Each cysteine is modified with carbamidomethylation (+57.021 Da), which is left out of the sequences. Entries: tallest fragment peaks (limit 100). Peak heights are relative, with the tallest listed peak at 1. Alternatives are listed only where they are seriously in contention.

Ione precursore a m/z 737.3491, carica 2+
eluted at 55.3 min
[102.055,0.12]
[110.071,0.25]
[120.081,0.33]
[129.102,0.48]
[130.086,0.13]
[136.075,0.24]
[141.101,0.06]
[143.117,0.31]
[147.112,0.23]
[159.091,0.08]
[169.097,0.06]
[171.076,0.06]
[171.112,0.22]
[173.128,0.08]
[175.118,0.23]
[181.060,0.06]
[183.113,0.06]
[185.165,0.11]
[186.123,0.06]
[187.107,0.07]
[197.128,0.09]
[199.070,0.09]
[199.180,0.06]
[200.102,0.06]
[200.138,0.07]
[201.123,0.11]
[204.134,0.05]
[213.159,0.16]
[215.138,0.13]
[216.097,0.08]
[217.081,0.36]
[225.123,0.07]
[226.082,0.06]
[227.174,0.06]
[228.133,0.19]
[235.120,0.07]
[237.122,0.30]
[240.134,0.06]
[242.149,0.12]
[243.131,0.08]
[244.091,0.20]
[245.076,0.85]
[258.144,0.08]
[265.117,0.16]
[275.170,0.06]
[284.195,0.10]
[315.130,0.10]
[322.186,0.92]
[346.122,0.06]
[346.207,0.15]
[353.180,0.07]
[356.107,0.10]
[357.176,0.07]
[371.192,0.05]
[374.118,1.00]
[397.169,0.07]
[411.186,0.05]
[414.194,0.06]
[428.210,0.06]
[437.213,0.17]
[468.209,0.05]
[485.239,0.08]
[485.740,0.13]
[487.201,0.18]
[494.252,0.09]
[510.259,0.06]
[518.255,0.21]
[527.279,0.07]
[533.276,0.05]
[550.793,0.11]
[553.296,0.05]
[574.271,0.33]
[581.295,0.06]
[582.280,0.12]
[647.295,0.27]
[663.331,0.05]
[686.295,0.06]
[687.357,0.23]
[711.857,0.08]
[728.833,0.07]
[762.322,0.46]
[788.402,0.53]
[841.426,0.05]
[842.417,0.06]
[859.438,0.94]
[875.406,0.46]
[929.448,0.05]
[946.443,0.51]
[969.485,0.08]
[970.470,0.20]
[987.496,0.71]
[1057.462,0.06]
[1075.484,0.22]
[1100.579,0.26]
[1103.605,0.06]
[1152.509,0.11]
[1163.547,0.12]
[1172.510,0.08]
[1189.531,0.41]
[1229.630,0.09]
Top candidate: DEELQATLHDFR
Est. probability: 0.99
Elemental formula: C63H96N18O23
Precursor mass error: -4.0 ppm
Matched intensity: 53%
Cleavages seen: 10 of 11
Assignments: 175.12: y1, 322.19: y2, 437.21: y3, 574.27: y4, 687.36: y5, 788.40: y6, 859.44: y7, 987.50: y8, 494.25: y8^2, 1100.58: y9, 550.79: y9^2, 1229.63: y10, 245.08: b2, 374.12: b3, 487.20: b4, 686.30: b6, 1152.51: b10, 841.43: y7-18, 842.42: y7-17, 969.49: y8-18, 970.47: y8-17, 485.74: y8-17^2, 356.11: b3-18, 217.08: a2, 346.12: a3, 728.83: prec-17^2, 197.13: int(TL-18), 200.10: int(QA), 215.14: int(TL), 225.12: int(EL-18), 242.15: int(LQ), 243.13: int(EL), 353.18: int(ELQ-18), 371.19: int(ELQ), 102.06: immonium E, 110.07: immonium H, 120.08: immonium F

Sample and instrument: The sample originates from Homo sapiens. Recorded for this sample: material: lung tissue; clinical group: lung adenocarcinoma tumor; method: nanoLC-MS/MS, Q Exactive Plus, data-dependent, label-free. How were the ions fragmented? By HCD.